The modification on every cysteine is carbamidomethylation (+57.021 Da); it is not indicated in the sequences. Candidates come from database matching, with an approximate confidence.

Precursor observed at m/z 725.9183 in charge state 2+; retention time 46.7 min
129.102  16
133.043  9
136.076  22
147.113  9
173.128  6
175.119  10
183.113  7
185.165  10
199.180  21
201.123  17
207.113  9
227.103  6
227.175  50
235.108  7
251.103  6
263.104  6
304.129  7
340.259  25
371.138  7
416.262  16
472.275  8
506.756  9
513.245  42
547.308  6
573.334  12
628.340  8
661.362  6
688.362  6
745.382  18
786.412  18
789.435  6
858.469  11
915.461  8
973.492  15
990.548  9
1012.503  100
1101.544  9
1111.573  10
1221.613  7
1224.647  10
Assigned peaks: 175.119 (y1 +R), 416.262 (y4 +GIA), 628.340 (y6 +PD), 786.412 (y8 +SA), 915.461 (y9 +E), 1012.503 (y10 +P), 506.756 (y10^2), 1111.573 (y11 +V), 1224.647 (y12 +I), 227.175 (b2 +LI), 340.259 (b3 +I), 199.180 (a2), 227.103 (internal-PE)
Ranking:
  LIIVPESAPDGIAR (very strong, 99%)
Formula: C65H111N17O20 | Matched intensity: 50% | Bond coverage: 8 of 13 | Residues whose order the peaks leave open: S7-A8, P9-D10, G11-A13

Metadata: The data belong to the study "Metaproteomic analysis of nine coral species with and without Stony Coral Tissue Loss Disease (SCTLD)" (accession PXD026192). Sample details: organism: Dichocoenia stokesii; material: coral nubbin (tissue with skeleton). Protein cleavage by trypsin. The data come from Orbitrap Fusion Lumos.